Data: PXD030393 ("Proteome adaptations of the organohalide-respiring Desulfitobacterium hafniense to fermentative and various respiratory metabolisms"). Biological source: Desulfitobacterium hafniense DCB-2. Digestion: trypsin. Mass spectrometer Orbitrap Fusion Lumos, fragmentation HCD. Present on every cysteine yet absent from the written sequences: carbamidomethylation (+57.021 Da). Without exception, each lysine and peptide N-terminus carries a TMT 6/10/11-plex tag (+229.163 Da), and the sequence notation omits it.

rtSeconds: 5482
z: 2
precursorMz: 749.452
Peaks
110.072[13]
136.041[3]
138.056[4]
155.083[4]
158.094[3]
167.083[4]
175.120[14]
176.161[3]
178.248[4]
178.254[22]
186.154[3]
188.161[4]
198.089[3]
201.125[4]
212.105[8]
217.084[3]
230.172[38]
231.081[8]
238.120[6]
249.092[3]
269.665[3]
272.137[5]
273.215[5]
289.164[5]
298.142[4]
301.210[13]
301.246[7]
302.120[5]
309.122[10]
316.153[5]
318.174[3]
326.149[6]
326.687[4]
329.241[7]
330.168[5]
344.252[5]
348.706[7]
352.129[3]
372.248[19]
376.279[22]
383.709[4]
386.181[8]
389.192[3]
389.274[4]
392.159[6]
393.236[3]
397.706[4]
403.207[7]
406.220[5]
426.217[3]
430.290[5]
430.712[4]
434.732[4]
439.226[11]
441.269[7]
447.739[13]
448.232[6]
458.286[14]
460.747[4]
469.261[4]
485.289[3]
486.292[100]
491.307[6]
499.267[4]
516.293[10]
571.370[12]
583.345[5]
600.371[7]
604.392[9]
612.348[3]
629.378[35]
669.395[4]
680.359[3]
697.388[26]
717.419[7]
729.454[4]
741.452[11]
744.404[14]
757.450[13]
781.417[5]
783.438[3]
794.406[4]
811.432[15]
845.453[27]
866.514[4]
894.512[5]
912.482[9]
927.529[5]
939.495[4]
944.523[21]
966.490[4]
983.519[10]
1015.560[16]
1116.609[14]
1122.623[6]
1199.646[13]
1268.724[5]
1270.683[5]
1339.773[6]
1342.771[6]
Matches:
1) VELWHLDK: secure
Modifications: only the fixed ones
Formula: C65[13C]8H114N14[15N]2O17
Calculated monoisotopic mass: 1496.8757 Da
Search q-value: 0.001
Protein match: Histone deacetylase superfamily (Dhaf_2733, B8FWE7)
Protein positions: 429-436
Residues whose order the peaks leave open: none
Fragment ions:
mz,ion
376.279,y1
491.307,y2
604.392,y3
741.452,y4
927.529,y5
329.241,b1
458.286,b2
571.370,b3
757.450,b4
894.512,b5
1122.623,b7
301.246,a1
430.290,a2
729.454,a4
866.514,a5
110.072,Imm-H
230.172,intact tag
Probable second peptide in the scan: AANPNNTAM(+15.99)TAVTDILNNR, 3+, precursor 749.39. Ions: y1 175.120, y2 289.164, b2 372.248, y3 403.207, b3 486.292, y4 516.293, b4 583.345, y5 629.378, b5 697.388, y6 744.404, b6 811.432, y7 845.453, b7 912.482, y8 944.523, b8 983.519, y9 1015.560, y10 1116.609